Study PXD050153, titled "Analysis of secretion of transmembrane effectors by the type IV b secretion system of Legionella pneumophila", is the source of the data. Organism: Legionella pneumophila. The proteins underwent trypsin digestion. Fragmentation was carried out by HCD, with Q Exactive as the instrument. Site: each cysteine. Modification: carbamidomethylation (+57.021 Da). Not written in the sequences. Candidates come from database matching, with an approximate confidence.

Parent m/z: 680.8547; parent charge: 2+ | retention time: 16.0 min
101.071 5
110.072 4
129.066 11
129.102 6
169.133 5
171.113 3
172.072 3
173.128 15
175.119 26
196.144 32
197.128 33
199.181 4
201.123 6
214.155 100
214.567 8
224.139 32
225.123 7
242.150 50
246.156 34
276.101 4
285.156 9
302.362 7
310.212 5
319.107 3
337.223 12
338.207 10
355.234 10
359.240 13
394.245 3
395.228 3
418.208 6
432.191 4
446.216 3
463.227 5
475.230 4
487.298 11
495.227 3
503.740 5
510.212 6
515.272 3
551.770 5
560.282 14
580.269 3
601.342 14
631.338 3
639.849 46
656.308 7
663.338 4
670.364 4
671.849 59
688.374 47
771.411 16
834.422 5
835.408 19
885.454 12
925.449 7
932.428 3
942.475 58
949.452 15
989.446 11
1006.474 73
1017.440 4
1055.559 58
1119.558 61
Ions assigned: a1 = 101.071; internal-IG = 171.113; internal-GN = 172.072; y1 = 175.119; a2 = 214.155; b2-H2O = 224.139; b2-NH3 = 225.123; b2 = 242.150; y2 = 246.156; internal-IGN = 285.156; internal-GNM[Oxidation] = 319.107; b3-H2O = 337.223; b3-NH3 = 338.207; b3 = 355.234; y3 = 359.240; b4-H2O = 394.245; b4-NH3 = 395.228; y7++ = 418.208; internal-IGNM[Oxidation] = 432.191; y8++ = 475.230; y4 = 487.298; y9-NH3++ = 495.227; y9++ = 503.740; y10-NH3++ = 551.770; y10++ = 560.282; y5 = 601.342; b6-NH3 = 656.308; y6-H2O = 670.364; p-H2O++ = 671.849; y6 = 688.374; y7-CH4SO = 771.411; y7 = 835.408; y8-CH4SO = 885.454; y8-NH3 = 932.428; y9-CH4SO = 942.475; y8 = 949.452; y9-NH3 = 989.446; y9 = 1006.474; y10-CH4SO = 1055.559; y10 = 1119.558
Sequences that fit:
1) QIIGNM[Oxidation]SNQIAR - 99%
Chemical formula: C55H97N19O19S
Calculated mass: 1359.6929 Da
Precursor error: +1.4 ppm
Explained intensity: 78%
Cleavage: one end was not made by the enzyme